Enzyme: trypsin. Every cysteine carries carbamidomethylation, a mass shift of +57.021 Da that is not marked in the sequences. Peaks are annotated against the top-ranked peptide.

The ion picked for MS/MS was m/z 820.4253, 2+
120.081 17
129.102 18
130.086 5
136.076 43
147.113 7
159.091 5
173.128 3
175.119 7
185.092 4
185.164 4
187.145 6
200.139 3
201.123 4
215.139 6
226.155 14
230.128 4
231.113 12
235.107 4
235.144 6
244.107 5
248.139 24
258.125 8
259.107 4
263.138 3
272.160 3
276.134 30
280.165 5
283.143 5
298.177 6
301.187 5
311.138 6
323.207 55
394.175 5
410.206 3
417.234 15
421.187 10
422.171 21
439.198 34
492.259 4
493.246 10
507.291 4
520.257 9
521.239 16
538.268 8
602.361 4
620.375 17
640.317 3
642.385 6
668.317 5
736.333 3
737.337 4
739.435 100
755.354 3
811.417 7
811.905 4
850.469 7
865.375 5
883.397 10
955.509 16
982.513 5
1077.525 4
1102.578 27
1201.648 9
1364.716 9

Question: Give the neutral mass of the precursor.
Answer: Evaluating 2 × (m/z − 1.00728) gives 1638.836 Da.

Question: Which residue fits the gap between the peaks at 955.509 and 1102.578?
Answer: The peaks are 147.069 apart, matching phenylalanine (F) with residue mass 147.068.

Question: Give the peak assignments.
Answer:
* 120.08 = F immonium
* 136.08 = Y immonium
* 173.13 = int(SI-CO)
* 185.09 = int(PS)
* 201.12 = int(SI)
* 215.14 = y2-H2O
* 226.16 = int(PK)
* 235.11 = int(FS)
* 235.14 = int(YV-CO)
* 248.14 = a2
* 258.13 = b2-H2O
* 259.11 = b2-NH3
* 263.14 = int(YV)
* 276.13 = b2
* 280.17 = int(PSI-H2O)
* 283.14 = int(FY-CO)
* 298.18 = int(PSI)
* 311.14 = int(FY)
* 323.21 = int(PPK)
* 410.21 = int(FYV)
* 417.23 = y4
* 421.19 = b3-H2O
* 422.17 = b3-NH3
* 439.20 = b3
* 507.29 = int(PPKPS)
* 520.26 = b4-H2O
* 521.24 = b4-NH3
* 538.27 = b4
* 620.38 = int(PPKPSI)
* 642.39 = y6
* 739.44 = y7
* 811.42 = p-H2O^2
* 811.91 = p-NH3^2
* 850.47 = y8-H2O
* 883.40 = b7-H2O
* 955.51 = y9
* 1102.58 = y10
* 1201.65 = y11
* 1364.72 = y12

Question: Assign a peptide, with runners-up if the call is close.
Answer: QFYVFSEPPKPSIT, probability 99%

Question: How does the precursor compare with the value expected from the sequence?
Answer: Calc. m/z 820.4220, error +4.1 ppm.

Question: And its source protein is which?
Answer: Cell adhesion molecule CEACAM7 (CEACAM7, Q14002, Homo sapiens), residues 138 to 151.

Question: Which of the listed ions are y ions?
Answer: y4, y6, y7, y9, y10, y11 and y12.